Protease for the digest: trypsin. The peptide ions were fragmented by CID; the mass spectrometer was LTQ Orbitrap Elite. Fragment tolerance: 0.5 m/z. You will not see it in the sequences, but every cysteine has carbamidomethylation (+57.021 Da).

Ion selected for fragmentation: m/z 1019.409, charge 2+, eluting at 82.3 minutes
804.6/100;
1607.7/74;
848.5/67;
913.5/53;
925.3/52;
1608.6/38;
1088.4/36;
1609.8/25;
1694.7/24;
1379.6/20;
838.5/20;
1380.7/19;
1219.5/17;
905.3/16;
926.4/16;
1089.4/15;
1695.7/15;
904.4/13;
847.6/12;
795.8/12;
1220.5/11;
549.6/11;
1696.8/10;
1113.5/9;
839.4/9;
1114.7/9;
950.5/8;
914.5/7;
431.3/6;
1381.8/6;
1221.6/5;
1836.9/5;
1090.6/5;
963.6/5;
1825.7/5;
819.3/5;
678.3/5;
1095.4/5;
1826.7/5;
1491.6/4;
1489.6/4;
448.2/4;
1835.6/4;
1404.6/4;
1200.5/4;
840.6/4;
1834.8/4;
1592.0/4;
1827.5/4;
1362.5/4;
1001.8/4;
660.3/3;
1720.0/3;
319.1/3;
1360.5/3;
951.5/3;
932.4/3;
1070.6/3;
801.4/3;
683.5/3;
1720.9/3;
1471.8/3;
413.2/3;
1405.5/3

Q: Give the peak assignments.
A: 319.1 y3 +DGK, 448.2 y4 +E, 678.3 y6 +ET, 838.5 y7 +C, 925.3 y8 +S, 1088.4 y9 +Y, 1219.5 y10 +M, 1379.6 y11 +C, 1607.7 y13 +PM, 804.6 y13(2+), 1694.7 y14 +S, 1825.7 y15 +M, 913.5 y15(2+), 819.3 b7, 950.5 b8 +M, 1113.5 b9 +Y, 1200.5 b10 +S, 1360.5 b11 +C, 1489.6 b12 +E, 1834.8 b15 +TED, 660.3 y6-H2O, 1362.5 y11-NH3, 904.4 y15-H2O(2+), 413.2 b4-H2O, 801.4 b7-H2O, 932.4 b8-H2O, 1095.4 b9-H2O, 839.4 y7 iso1, 926.4 y8 iso1, 951.5 b8 iso1, 1089.4 y9 iso1, 1220.5 y10 iso1, 1380.7 y11 iso1, 1608.6 y13 iso1, 1695.7 y14 iso1, 1826.7 y15 iso1, 1835.6 b15 iso1

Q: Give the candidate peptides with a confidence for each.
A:
1. IVMSPMCMYSCETEDGK (0.99)

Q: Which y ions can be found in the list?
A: y3, y4, y6, y7, y8, y9, y10, y11, y13, y14 and y15.

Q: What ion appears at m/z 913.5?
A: The ion observed at m/z 913.5 is y15(2+). It represents the last 15 residues (MSPMCMYSCETEDGK), charge 2+.

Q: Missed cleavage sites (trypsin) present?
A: Zero.

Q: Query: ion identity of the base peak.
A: The ion observed at m/z 804.6 is y13(2+). It represents the last 13 residues (PMCMYSCETEDGK), charge 2+.